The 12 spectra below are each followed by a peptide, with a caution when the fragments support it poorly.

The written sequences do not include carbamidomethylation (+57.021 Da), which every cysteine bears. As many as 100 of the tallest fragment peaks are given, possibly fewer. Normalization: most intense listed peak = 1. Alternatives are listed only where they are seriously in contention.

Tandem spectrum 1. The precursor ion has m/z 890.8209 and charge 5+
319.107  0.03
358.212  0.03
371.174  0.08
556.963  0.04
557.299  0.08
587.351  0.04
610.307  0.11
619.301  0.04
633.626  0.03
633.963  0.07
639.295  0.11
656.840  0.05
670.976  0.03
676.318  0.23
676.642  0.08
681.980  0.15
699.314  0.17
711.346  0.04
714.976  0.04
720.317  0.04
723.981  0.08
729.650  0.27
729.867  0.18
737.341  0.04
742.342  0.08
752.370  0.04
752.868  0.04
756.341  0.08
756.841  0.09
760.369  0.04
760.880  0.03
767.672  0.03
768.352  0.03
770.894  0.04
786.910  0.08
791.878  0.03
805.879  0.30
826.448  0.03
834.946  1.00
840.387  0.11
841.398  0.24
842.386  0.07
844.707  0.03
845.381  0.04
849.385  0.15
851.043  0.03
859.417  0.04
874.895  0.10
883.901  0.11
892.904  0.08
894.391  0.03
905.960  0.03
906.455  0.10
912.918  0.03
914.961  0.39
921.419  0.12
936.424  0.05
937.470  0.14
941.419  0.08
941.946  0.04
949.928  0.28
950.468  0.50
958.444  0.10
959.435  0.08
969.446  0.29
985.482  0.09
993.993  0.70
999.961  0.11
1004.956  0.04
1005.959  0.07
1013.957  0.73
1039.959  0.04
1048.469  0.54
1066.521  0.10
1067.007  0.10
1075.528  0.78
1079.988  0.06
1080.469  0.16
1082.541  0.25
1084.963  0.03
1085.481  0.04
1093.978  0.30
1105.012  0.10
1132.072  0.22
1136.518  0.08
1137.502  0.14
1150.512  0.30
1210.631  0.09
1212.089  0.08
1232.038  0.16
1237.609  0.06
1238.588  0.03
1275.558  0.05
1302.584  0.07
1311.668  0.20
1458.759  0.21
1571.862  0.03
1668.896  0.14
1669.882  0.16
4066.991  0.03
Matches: {"LTGLGHRSDHYNCVSSGGQCLYSACPIFTKIQGTCYRGK picked at isotope +1": "90%"}
Matched intensity: 76%
Assignments: 319.107 -> int(SAC); 358.212 -> int(PIF); 371.174 -> int(CPI); 556.963 -> y(14)³⁺; 557.299 -> y(14)³⁺ M+1; 587.351 -> int(PIFTK); 610.307 -> y(15)³⁺; 619.301 -> b(11)²⁺; 633.626 -> b(18)³⁺; 633.963 -> b(18)³⁺ M+1; 676.318 -> b(12)²⁺; 729.650 -> b(20)³⁺; 729.867 -> y(12)²⁺; 756.341 -> b(13)²⁺; 756.841 -> b(13)²⁺ M+1; 805.879 -> b(14)²⁺; 826.448 -> y(14)-NH3²⁺; 834.946 -> y(14)²⁺; 840.387 -> b(15)-H2O²⁺; 841.398 -> y(7); 849.385 -> b(15)²⁺; 883.901 -> b(16)-H2O²⁺; 892.904 -> b(16)²⁺; 905.960 -> y(15)-H2O²⁺; 906.455 -> y(15)-NH3²⁺; 912.918 -> b(17)-NH3²⁺; 914.961 -> y(15)²⁺; 921.419 -> b(17)²⁺; 937.470 -> b(9); 941.419 -> b(18)-NH3²⁺; 949.928 -> b(18)²⁺; 950.468 -> y(16)²⁺; 969.446 -> y(8); 985.482 -> y(17)-NH3²⁺; 993.993 -> y(17)²⁺; 1004.956 -> b(19)-H2O²⁺; 1013.957 -> b(19)²⁺; 1066.521 -> y(18)-H2O²⁺; 1067.007 -> y(18)-NH3²⁺; 1075.528 -> y(18)²⁺; 1080.469 -> b(29)³⁺; 1082.541 -> y(9); 1084.963 -> b(20)-H2O²⁺; 1085.481 -> b(20)-NH3²⁺; 1093.978 -> b(20)²⁺; 1132.072 -> y(19)²⁺; 1150.512 -> b(21)²⁺; 1210.631 -> y(10); 1212.089 -> y(20)²⁺; 1232.038 -> b(22)²⁺; 1237.609 -> b(11); 1275.558 -> b(23)²⁺; 1302.584 -> b(24)-NH3²⁺; 1311.668 -> y(11); 1458.759 -> y(12); 1571.862 -> y(13); 1668.896 -> y(14)

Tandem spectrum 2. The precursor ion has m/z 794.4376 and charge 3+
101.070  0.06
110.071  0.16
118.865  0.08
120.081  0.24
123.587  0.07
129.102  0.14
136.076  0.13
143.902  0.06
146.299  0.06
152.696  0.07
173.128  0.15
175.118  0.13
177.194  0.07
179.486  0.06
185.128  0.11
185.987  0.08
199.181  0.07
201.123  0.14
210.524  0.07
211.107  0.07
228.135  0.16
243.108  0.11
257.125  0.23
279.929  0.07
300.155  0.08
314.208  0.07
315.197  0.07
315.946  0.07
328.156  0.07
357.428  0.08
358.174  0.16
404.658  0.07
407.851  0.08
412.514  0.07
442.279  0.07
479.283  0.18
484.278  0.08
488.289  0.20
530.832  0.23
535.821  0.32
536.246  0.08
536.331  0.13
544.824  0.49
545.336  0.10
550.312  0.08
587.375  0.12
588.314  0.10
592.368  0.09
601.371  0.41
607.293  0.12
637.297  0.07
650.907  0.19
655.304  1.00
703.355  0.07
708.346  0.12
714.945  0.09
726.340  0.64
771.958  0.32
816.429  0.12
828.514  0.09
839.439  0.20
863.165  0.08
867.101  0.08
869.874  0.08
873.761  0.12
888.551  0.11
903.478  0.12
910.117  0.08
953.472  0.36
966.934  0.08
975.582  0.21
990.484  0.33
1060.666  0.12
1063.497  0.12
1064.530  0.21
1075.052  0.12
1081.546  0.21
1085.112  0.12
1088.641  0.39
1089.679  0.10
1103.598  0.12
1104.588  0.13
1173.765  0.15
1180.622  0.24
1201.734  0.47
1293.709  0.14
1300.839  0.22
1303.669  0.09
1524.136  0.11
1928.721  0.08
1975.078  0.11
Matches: {"KRLETFLSLLVQNLAPAETHT": "99%"}
Matched intensity: 53%
Assignments: 101.070 -> immonium Q; 110.071 -> immonium H; 120.081 -> immonium F; 173.128 -> int(LS-CO); 185.128 -> int(LA); 201.123 -> int(LS); 228.135 -> int(VQ); 243.108 -> int(QN); 257.125 -> y(2); 314.208 -> int(LSL); 328.156 -> y(6)²⁺; 358.174 -> y(3); 479.283 -> b(8)-H2O²⁺; 488.289 -> b(8)²⁺; 535.821 -> b(9)-H2O²⁺; 536.246 -> int(PAETH); 544.824 -> b(9)²⁺; 592.368 -> b(10)-H2O²⁺; 601.371 -> b(10)²⁺; 637.297 -> y(6)-H2O; 650.907 -> b(11)²⁺; 655.304 -> y(6); 714.945 -> b(12)²⁺; 726.340 -> y(7); 771.958 -> b(13)²⁺; 839.439 -> y(8); 953.472 -> y(9); 1063.497 -> y(10)-H2O; 1081.546 -> y(10); 1088.641 -> b(9); 1201.734 -> b(10)

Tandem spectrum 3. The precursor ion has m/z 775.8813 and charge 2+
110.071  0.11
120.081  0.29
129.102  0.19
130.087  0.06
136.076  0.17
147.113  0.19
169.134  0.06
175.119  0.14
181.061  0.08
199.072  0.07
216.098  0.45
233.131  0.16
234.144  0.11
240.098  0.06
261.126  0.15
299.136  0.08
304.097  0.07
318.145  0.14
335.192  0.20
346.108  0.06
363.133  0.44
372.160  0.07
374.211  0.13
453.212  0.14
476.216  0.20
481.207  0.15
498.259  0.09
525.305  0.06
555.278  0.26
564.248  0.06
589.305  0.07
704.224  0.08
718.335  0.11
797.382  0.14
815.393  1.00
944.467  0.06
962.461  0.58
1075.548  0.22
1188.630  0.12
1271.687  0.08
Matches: {"SQM[+15.9949]LLFPYGYTSK": "99%"}
Matched intensity: 85%
Assignments: 120.081 -> immonium F; 129.102 -> y(1)-H2O; 130.087 -> y(1)-NH3; 136.076 -> immonium Y; 147.113 -> y(1); 199.072 -> b(2)-NH3; 216.098 -> b(2); 233.131 -> int(M[+15.9949]L-CO); 234.144 -> y(2); 261.126 -> int(M[+15.9949]L); 299.136 -> b(3)-CH4SO; 318.145 -> int(PYG); 335.192 -> y(3); 346.108 -> b(3)-NH3; 363.133 -> b(3); 374.211 -> int(M[+15.9949]LL); 476.216 -> b(4); 481.207 -> int(PYGY); 498.259 -> y(4); 525.305 -> b(5)-CH4SO; 555.278 -> y(5); 589.305 -> b(5); 718.335 -> y(6); 797.382 -> y(7)-H2O; 815.393 -> y(7); 962.461 -> y(8); 1075.548 -> y(9); 1188.630 -> y(10)

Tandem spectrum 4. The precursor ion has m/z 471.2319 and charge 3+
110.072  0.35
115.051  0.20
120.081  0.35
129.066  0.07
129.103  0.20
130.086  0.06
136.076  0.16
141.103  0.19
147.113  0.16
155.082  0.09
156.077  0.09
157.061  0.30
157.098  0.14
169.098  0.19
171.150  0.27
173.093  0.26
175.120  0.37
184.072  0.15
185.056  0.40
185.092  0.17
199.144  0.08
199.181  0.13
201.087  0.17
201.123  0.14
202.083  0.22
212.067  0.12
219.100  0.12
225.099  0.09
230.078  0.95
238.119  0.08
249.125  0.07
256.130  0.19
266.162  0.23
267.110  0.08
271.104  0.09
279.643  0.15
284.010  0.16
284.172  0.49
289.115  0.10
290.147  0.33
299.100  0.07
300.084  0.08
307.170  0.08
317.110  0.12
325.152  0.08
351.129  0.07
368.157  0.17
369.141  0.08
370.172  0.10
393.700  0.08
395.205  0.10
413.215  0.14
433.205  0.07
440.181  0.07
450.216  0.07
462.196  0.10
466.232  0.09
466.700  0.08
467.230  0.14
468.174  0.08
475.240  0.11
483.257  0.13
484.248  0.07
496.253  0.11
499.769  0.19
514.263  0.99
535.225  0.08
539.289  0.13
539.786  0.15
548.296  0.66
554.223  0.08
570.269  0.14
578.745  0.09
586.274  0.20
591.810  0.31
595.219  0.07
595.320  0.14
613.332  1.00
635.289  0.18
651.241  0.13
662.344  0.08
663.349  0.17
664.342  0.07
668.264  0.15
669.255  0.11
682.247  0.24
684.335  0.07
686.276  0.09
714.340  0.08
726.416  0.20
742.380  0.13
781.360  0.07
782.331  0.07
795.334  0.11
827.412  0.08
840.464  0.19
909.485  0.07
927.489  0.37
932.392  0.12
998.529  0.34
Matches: {"NN[+0.9840]SPASNIVTEHK": "50%", "N[+0.9840]NSPASNIVTEHK": "45%"}
Assignments (top candidate): 110.072 -> immonium H; 129.103 -> y(1)-H2O; 130.086 -> y(1)-NH3; 141.103 -> int(PA-CO); 147.113 -> y(1); 157.098 -> int(SP-CO); 169.098 -> int(PA); 185.092 -> int(SP); 201.123 -> int(VT); 202.083 -> a(2); 212.067 -> b(2)-H2O; 230.078 -> b(2); 238.119 -> int(SPA-H2O); 249.125 -> y(4)-NH3²⁺; 256.130 -> int(SPA); 266.162 -> y(2)-H2O; 267.110 -> int(EH); 284.172 -> y(2); 289.115 -> a(3); 299.100 -> b(3)-H2O; 300.084 -> b(3)-NH3; 307.170 -> y(5)²⁺; 317.110 -> b(3); 368.157 -> int(TEH); 370.172 -> int(PASN); 395.205 -> y(3)-H2O; 413.215 -> y(3); 468.174 -> b(5)-NH3; 483.257 -> int(PASNI); 496.253 -> y(4)-H2O; 499.769 -> y(9)²⁺; 514.263 -> y(4); 539.289 -> y(10)-H2O²⁺; 539.786 -> y(10)-NH3²⁺; 548.296 -> y(10)²⁺; 554.223 -> b(6)-H2O; 591.810 -> y(11)²⁺; 595.320 -> y(5)-H2O; 613.332 -> y(5); 668.264 -> b(7)-H2O; 669.255 -> b(7)-NH3; 686.276 -> b(7); 726.416 -> y(6); 782.331 -> b(8)-NH3; 840.464 -> y(7); 909.485 -> y(8)-H2O; 927.489 -> y(8); 998.529 -> y(9)

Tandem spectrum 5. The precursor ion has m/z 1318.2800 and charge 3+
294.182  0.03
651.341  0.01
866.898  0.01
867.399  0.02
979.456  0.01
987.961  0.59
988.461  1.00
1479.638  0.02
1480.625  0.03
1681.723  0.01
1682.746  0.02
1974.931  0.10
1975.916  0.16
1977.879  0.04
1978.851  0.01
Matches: {"KLSSEDKETM[+15.9949]EKAVEEKIEWLESHQDADIEDFK": "60%", "something else": "40%"}
Assignments: 294.182 -> y(2); 651.341 -> y(5); 866.898 -> y(14)²⁺; 867.399 -> y(14)²⁺ M+1; 979.456 -> y(16)-NH3²⁺; 987.961 -> y(16)²⁺; 988.461 -> y(16)²⁺ M+1; 1974.931 -> y(16)

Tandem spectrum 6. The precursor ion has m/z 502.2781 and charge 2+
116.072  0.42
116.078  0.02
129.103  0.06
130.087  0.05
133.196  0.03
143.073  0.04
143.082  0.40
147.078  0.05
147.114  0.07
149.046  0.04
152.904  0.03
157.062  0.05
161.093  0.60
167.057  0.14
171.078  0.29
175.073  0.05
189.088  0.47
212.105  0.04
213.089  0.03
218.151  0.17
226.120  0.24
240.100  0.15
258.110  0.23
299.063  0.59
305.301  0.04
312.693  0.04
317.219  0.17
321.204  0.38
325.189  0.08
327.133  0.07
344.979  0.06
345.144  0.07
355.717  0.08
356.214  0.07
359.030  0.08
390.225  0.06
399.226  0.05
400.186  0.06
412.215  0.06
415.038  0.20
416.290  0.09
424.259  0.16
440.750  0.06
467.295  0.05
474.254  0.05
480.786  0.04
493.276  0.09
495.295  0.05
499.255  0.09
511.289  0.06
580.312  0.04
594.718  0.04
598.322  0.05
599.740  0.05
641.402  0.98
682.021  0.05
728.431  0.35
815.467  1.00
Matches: {"STSSPQVVAK": "99%"}
Matched intensity: 65%
Assignments: 129.103 -> y(1)-H2O; 130.087 -> y(1)-NH3; 147.078 -> int(SS-CO); 147.114 -> y(1); 157.062 -> int(SS-H2O); 161.093 -> a(2); 171.078 -> b(2)-H2O; 175.073 -> int(SS); 189.088 -> b(2); 218.151 -> y(2); 226.120 -> int(PQ); 258.110 -> b(3)-H2O; 312.693 -> y(6)-NH3²⁺; 317.219 -> y(3); 321.204 -> y(6)²⁺; 325.189 -> int(PQV); 345.144 -> b(4)-H2O; 355.717 -> y(7)-H2O²⁺; 400.186 -> int(SSPQ); 416.290 -> y(4); 424.259 -> int(PQVV); 493.276 -> precursor-H2O²⁺; 495.295 -> int(PQVVA); 641.402 -> y(6); 728.431 -> y(7); 815.467 -> y(8)

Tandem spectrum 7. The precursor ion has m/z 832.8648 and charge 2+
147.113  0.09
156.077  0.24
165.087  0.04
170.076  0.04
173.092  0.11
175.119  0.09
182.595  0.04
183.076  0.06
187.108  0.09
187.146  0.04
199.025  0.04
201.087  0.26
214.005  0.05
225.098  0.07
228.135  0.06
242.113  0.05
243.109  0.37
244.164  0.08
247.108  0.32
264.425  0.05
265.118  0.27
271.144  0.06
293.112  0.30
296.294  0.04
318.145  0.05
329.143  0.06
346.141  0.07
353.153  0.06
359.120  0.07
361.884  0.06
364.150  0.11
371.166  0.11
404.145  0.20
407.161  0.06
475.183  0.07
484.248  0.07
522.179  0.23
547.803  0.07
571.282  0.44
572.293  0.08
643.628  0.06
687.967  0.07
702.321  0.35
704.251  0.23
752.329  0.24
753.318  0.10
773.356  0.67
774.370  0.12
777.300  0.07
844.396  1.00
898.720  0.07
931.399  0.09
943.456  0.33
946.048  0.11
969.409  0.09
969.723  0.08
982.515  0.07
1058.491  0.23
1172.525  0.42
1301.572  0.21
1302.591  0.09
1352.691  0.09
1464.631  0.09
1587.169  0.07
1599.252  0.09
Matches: {"EAYENDVAAMSLQSH": "99%"}
Matched intensity: 67%
Assignments: 156.077 -> y(1); 173.092 -> a(2); 183.076 -> b(2)-H2O; 201.087 -> b(2); 225.098 -> y(2)-H2O; 243.109 -> y(2); 265.118 -> int(YE-CO); 293.112 -> int(YE); 329.143 -> int(NDV); 346.141 -> b(3)-H2O; 353.153 -> y(3)-H2O; 359.120 -> int(END); 364.150 -> b(3); 371.166 -> y(3); 475.183 -> b(4)-H2O; 484.248 -> y(4); 522.179 -> int(YEND); 571.282 -> y(5); 702.321 -> y(6); 704.251 -> b(6)-H2O; 773.356 -> y(7); 844.396 -> y(8); 943.456 -> y(9); 1058.491 -> y(10); 1172.525 -> y(11); 1301.572 -> y(12); 1464.631 -> y(13)

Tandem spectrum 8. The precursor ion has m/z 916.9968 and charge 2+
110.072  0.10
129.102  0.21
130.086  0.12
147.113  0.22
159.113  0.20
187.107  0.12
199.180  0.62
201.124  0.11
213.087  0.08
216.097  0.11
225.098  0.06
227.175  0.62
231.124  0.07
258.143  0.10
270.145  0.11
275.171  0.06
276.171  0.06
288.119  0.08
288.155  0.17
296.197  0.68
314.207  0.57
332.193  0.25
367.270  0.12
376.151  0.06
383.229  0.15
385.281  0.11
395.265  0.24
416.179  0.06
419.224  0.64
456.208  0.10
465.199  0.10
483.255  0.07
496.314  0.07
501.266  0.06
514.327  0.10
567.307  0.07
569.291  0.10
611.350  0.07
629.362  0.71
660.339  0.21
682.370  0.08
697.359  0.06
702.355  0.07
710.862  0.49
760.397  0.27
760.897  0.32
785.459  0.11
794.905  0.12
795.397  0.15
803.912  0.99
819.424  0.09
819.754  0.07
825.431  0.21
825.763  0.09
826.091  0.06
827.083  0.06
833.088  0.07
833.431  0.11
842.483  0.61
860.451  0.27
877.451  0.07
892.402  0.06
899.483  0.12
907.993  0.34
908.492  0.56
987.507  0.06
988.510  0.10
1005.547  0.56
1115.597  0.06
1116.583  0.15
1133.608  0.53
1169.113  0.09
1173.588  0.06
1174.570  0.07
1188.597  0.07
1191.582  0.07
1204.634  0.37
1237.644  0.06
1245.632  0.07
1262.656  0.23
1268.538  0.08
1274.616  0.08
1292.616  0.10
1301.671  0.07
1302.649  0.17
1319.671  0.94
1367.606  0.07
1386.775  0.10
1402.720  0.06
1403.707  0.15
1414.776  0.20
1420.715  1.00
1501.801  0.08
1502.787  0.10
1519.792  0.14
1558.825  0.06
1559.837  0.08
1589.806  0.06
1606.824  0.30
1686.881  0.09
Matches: {"LLSVTGEQYGRPISGQK": "99%"}
Matched intensity: 81%
Assignments: 129.102 -> y(1)-H2O; 130.086 -> y(1)-NH3; 147.113 -> y(1); 159.113 -> int(SV-CO); 187.107 -> int(SV); 199.180 -> a(2); 201.124 -> int(LS); 227.175 -> b(2); 258.143 -> y(2)-NH3; 270.145 -> int(SVT-H2O); 275.171 -> y(2); 288.119 -> int(TGE); 288.155 -> int(SVT); 296.197 -> b(3)-H2O; 314.207 -> b(3); 332.193 -> y(3); 395.265 -> b(4)-H2O; 416.179 -> int(TGEQ); 419.224 -> y(4); 483.255 -> int(PISGQ); 496.314 -> b(5)-H2O; 514.327 -> b(5); 567.307 -> y(10)²⁺; 611.350 -> y(6)-H2O; 629.362 -> y(6); 660.339 -> y(12)²⁺; 682.370 -> b(7)-H2O; 702.355 -> y(13)-NH3²⁺; 710.862 -> y(13)²⁺; 760.397 -> y(14)²⁺; 760.897 -> y(14)²⁺ M+1; 785.459 -> y(7); 794.905 -> y(15)-H2O²⁺; 795.397 -> y(15)-NH3²⁺; 803.912 -> y(15)²⁺; 842.483 -> y(8); 860.451 -> y(16)²⁺; 907.993 -> precursor-H2O²⁺; 908.492 -> precursor-NH3²⁺; 1005.547 -> y(9); 1115.597 -> y(10)-H2O; 1116.583 -> y(10)-NH3; 1133.608 -> y(10); 1204.634 -> b(11); 1245.632 -> y(11)-NH3; 1262.656 -> y(11); 1302.649 -> y(12)-NH3; 1319.671 -> y(12); 1386.775 -> a(13); 1414.776 -> b(13); 1420.715 -> y(13); 1501.801 -> b(14); 1519.792 -> y(14); 1558.825 -> b(15); 1559.837 -> b(15) M+1; 1606.824 -> y(15); 1686.881 -> b(16)

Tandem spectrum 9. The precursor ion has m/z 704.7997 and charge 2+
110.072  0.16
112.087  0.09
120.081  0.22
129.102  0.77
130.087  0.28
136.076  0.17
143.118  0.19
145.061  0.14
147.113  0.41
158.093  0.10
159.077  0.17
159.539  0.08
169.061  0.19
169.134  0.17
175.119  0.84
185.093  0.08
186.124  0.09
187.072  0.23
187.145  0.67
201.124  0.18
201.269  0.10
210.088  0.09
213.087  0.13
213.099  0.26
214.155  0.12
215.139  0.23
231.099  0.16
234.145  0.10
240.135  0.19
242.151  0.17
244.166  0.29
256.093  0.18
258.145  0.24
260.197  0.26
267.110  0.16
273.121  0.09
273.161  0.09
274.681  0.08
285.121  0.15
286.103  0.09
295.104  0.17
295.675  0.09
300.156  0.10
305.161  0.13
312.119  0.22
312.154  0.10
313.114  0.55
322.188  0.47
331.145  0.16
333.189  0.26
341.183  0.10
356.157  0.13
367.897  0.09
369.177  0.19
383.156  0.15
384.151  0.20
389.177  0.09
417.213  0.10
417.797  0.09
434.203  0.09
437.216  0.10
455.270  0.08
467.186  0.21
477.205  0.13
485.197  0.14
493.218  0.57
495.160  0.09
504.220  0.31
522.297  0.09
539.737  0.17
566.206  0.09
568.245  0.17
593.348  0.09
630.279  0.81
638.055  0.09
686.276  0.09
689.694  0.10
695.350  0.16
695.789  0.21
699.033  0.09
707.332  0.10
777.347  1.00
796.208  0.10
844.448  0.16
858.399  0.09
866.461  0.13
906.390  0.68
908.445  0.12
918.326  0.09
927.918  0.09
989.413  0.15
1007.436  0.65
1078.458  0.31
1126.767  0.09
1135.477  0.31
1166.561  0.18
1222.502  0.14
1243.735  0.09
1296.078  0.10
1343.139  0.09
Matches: {"EGSGATEFHCSAR": "99%"}
Matched intensity: 42%
Assignments: 110.072 -> immonium H; 112.087 -> immonium R-NH3; 120.081 -> immonium F; 145.061 -> int(GS); 158.093 -> y(1)-NH3; 159.077 -> a(2); 169.061 -> b(2)-H2O; 175.119 -> y(1); 187.072 -> b(2); 213.087 -> int(TE-H2O); 231.099 -> int(TE); 256.093 -> b(3)-H2O; 273.121 -> int(GSGA); 313.114 -> b(4)-H2O; 333.189 -> y(3); 384.151 -> b(5)-H2O; 389.177 -> y(6)²⁺; 485.197 -> b(6)-H2O; 493.218 -> y(4); 504.220 -> y(8)²⁺; 539.737 -> y(9)²⁺; 568.245 -> y(10)²⁺; 630.279 -> y(5); 695.789 -> precursor-H2O²⁺; 777.347 -> y(6); 906.390 -> y(7); 1007.436 -> y(8)

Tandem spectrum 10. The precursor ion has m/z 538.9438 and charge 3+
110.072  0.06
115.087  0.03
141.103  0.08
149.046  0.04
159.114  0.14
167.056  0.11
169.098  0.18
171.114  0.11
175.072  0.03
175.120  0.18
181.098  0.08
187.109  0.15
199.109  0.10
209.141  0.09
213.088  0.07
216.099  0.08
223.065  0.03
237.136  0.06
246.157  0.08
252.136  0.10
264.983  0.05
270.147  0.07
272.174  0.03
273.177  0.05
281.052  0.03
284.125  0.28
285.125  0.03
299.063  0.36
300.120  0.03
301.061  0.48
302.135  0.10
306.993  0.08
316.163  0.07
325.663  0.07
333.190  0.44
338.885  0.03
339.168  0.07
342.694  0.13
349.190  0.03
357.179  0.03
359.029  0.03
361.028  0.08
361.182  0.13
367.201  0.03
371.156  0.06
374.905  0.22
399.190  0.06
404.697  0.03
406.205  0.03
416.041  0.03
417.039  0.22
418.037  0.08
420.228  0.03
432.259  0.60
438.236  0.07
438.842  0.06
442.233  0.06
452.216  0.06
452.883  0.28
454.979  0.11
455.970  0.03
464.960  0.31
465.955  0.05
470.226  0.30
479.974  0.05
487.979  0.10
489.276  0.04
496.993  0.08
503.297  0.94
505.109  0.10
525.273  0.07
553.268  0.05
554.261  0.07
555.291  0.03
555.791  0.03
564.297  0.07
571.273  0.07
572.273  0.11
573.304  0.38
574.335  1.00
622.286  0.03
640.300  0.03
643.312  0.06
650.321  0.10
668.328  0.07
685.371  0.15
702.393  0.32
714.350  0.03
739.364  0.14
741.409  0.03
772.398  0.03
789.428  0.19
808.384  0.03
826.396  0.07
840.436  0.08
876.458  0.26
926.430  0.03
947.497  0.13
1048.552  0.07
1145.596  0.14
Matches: {"VSDPAPTASSQAAVSAR": "99%"}
Matched intensity: 64%
Assignments: 159.114 -> a(2); 169.098 -> b(2)-H2O; 171.114 -> int(AV); 175.072 -> int(SS); 175.120 -> y(1); 181.098 -> int(PT-H2O); 187.109 -> b(2); 199.109 -> int(PT); 213.088 -> int(DP); 216.099 -> int(SQ); 246.157 -> y(2); 252.136 -> int(APT-H2O); 270.147 -> int(APT); 284.125 -> b(3)-H2O; 300.120 -> int(SDP); 302.135 -> b(3); 316.163 -> y(3)-NH3; 333.190 -> y(3); 342.694 -> y(7)-H2O²⁺; 357.179 -> int(PTAS); 367.201 -> int(PAPT); 371.156 -> int(SDPA); 399.190 -> b(4); 432.259 -> y(4); 438.236 -> int(PAPTA); 442.233 -> a(5); 452.216 -> b(5)-H2O; 470.226 -> b(5); 503.297 -> y(5); 525.273 -> int(PAPTAS); 564.297 -> y(12)-H2O²⁺; 572.273 -> int(PTASSQ); 573.304 -> y(12)²⁺; 574.335 -> y(6); 650.321 -> b(7)-H2O; 668.328 -> b(7); 685.371 -> y(7)-NH3; 702.393 -> y(7); 739.364 -> b(8); 772.398 -> y(8)-NH3; 789.428 -> y(8); 808.384 -> b(9)-H2O; 826.396 -> b(9); 876.458 -> y(9); 947.497 -> y(10); 1048.552 -> y(11); 1145.596 -> y(12)

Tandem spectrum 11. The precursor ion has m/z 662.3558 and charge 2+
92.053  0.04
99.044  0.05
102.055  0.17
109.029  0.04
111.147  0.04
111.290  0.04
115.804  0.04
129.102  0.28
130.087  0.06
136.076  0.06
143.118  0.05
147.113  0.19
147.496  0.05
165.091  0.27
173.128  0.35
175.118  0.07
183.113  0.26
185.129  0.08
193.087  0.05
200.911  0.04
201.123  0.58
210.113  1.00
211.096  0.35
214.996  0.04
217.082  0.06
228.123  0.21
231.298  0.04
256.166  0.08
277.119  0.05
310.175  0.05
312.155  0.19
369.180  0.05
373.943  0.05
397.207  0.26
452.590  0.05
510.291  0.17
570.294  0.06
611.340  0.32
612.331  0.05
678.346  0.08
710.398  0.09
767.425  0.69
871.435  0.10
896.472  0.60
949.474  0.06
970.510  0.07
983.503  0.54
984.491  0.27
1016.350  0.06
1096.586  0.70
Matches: {"[+42.0106]-GKLSEGVTISYK": "85%", "something else": "15%"}
Matched intensity: 58%
Assignments: 102.055 -> immonium E; 129.102 -> y(1)-H2O; 130.087 -> y(1)-NH3; 136.076 -> immonium Y; 147.113 -> y(1); 173.128 -> int(LS-CO); 183.113 -> int(LS-H2O); 201.123 -> int(LS); 217.082 -> int(SE); 310.175 -> y(2); 397.207 -> y(3); 510.291 -> y(4); 611.340 -> y(5); 767.425 -> y(7); 896.472 -> y(8); 983.503 -> y(9); 1096.586 -> y(10)

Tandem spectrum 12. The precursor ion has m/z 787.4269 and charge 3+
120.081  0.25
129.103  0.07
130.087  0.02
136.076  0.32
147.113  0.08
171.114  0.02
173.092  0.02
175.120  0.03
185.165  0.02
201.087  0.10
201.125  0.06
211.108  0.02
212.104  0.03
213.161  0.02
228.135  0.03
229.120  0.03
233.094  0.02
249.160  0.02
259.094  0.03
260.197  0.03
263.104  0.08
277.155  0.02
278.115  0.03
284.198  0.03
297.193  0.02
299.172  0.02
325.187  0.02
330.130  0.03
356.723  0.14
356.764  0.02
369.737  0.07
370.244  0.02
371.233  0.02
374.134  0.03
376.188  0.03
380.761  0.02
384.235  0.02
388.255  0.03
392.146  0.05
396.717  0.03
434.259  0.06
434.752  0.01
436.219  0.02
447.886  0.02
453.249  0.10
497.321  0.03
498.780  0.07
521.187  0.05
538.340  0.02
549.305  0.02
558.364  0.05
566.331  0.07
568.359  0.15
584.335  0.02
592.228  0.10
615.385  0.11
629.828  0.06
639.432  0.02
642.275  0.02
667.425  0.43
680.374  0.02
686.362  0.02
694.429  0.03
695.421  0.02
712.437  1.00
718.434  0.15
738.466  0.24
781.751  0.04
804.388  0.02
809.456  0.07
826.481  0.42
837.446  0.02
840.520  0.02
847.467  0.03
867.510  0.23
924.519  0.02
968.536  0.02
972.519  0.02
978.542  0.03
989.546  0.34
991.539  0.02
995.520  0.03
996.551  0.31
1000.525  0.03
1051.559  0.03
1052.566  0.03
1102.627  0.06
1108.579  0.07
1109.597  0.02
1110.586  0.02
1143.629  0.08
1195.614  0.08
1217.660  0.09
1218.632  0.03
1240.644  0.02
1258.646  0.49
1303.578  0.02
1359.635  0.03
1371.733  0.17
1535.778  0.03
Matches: {"RVQLAVAEEFDLYNPGGLQLK": "99%"}
Matched intensity: 84%
Assignments: 120.081 -> immonium F; 129.103 -> y(1)-H2O; 130.087 -> y(1)-NH3; 136.076 -> immonium Y; 147.113 -> y(1); 171.114 -> int(AV); 173.092 -> int(AE-CO); 201.087 -> int(AE); 201.125 -> int(DL-CO); 212.104 -> int(NP); 228.135 -> int(VQ); 229.120 -> int(DL); 249.160 -> int(LY-CO); 259.094 -> int(EE); 260.197 -> y(2); 263.104 -> int(FD); 277.155 -> int(LY); 278.115 -> int(YN); 284.198 -> int(LAV); 299.172 -> int(GLQ); 325.187 -> int(PGGL); 330.130 -> int(AEE); 356.723 -> y(7)²⁺; 369.737 -> b(7)²⁺; 370.244 -> y(3)-H2O; 371.233 -> y(3)-NH3; 374.134 -> int(EFD-H2O); 376.188 -> int(FDL); 384.235 -> b(3); 388.255 -> y(3); 392.146 -> int(EFD); 434.259 -> b(8)²⁺; 453.249 -> int(PGGLQ); 497.321 -> b(4); 498.780 -> b(9)²⁺; 521.187 -> int(EEFD); 558.364 -> y(5); 566.331 -> int(PGGLQL); 568.359 -> b(5); 615.385 -> y(6); 629.828 -> b(11)²⁺; 639.432 -> a(6); 667.425 -> b(6); 686.362 -> b(12)²⁺; 712.437 -> y(7); 738.466 -> b(7); 781.751 -> precursor-NH3³⁺; 809.456 -> y(8)-NH3; 826.481 -> y(8); 867.510 -> b(8); 972.519 -> y(9)-NH3; 978.542 -> b(9)-H2O; 989.546 -> y(9); 996.551 -> b(9); 1102.627 -> y(10); 1143.629 -> b(10); 1217.660 -> y(11); 1240.644 -> b(11)-H2O; 1258.646 -> b(11); 1371.733 -> b(12)

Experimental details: This sample is of Homo sapiens origin. Fragmentation: HCD.